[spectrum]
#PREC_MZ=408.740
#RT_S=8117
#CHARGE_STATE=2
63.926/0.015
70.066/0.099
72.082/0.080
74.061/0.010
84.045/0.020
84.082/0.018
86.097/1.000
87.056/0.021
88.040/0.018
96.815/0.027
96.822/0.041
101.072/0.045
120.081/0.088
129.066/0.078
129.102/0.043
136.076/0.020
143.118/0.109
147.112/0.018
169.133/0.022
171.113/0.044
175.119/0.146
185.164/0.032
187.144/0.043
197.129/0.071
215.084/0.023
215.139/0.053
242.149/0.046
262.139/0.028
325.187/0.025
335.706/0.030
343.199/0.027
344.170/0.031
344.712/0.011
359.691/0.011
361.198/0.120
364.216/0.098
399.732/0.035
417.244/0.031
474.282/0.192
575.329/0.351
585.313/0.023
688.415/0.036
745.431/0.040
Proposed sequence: AGLTLWR
Posterior probability: 99%
Also possible: n/a
Modifications: none
Elemental formula: C38H61N11O9
Calculated monoisotopic mass: 815.4654 Da
Intensity explained: 80%
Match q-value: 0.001
Precursor neutral mass: 815.465 Da
Peptide ends: one end was not made by the enzyme
Order not fixed by the main ion series: none
Peak annotations:
immonium T: 74.061
immonium L/I: 86.097
a_2: 101.072
b_2: 129.066
internal GL-CO: 143.118
internal GL: 171.113
y_1: 175.119
internal LT-CO: 187.144
internal LT-H2O: 197.129
internal LT: 215.139
b_3: 242.149
b_4-H2O: 325.187
y_5-H2O++: 335.706
b_4: 343.199
y_2-NH3: 344.170
y_5++: 344.712
y_2: 361.198
y_6-H2O++: 364.216
prec-H2O++: 399.732
y_3: 474.282
y_4: 575.329
y_5: 688.415
y_6: 745.431

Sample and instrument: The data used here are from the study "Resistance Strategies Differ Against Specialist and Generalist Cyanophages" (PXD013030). Proteolytic enzyme: trypsin. MS instrument: Q Exactive | fragmentation: HCD.